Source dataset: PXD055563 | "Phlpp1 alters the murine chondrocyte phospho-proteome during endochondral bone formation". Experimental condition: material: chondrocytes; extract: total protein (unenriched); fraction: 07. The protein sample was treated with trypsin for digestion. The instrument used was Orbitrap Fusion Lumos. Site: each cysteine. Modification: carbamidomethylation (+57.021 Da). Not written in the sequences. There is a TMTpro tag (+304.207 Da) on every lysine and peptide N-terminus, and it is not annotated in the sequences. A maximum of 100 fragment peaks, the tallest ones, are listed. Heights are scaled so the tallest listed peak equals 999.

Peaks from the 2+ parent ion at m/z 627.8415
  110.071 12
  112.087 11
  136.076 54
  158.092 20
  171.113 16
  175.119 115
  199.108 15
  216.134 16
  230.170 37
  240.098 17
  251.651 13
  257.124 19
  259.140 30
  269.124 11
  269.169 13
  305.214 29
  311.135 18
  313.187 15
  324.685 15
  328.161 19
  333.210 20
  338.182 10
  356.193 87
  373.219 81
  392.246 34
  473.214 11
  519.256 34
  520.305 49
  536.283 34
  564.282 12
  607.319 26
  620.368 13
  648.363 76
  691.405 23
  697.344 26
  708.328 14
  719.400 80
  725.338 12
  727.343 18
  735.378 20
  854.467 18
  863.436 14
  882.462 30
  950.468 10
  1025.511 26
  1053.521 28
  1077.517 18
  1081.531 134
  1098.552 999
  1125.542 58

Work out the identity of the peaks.
175.119 = y1 +R, 373.219 = y3 +PT, 536.283 = y4 +Y, 607.319 = y5 +A, 735.378 = y6 +Q, 863.436 = y7 +Q, 392.246 = b1 +S, 520.305 = b2 +Q, 648.363 = b3 +Q, 719.400 = b4 +A, 882.462 = b5 +Y, 158.092 = y1-17, 259.140 = y2-17, 356.193 = y3-17, 519.256 = y4-17, 620.368 = a3, 691.405 = a4, 854.467 = a5, 328.161 = internal-QQA, 112.087 = immonium R-17, 136.076 = immonium Y, 305.214 = cleaved tag

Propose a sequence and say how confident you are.
SQQAYPTR
Estimated probability: 99%

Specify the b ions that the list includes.
b1, b2, b3, b4 and b5.

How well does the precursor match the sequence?
We calculate m/z 627.8417, so the error is -0.4 ppm.

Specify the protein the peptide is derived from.
Midasin (Mdn1, A2ANY6), residues 3479 to 3486.